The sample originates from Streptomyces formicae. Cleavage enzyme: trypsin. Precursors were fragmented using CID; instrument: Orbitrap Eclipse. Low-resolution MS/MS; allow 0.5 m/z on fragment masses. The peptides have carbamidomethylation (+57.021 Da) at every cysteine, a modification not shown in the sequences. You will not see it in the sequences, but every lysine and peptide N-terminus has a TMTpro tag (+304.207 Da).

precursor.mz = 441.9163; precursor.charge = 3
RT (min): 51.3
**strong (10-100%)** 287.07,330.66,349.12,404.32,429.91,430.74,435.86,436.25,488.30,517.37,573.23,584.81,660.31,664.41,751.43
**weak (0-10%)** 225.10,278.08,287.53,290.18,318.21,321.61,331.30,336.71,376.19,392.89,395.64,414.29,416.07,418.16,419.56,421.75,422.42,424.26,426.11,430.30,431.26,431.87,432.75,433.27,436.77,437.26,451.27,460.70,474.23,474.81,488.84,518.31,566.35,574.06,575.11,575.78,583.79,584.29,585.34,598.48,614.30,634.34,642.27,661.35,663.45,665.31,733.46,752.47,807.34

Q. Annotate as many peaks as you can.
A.
349.12,y3
573.23,y5
287.07,y5(2+)
660.31,y6
330.66,y6(2+)
807.34,y7
460.70,y8(2+)
517.37,b2
664.41,b3
751.43,b4
488.30,b6(2+)
733.46,b4-H2O
566.35,b8-H2O(2+)
404.32,y7(2+) or b1
518.31,b2 13C
574.06,y5 13C
661.35,y6 13C
665.31,b3 13C
752.47,b4 13C

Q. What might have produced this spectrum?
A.
1. VIFSHSSSR [99%]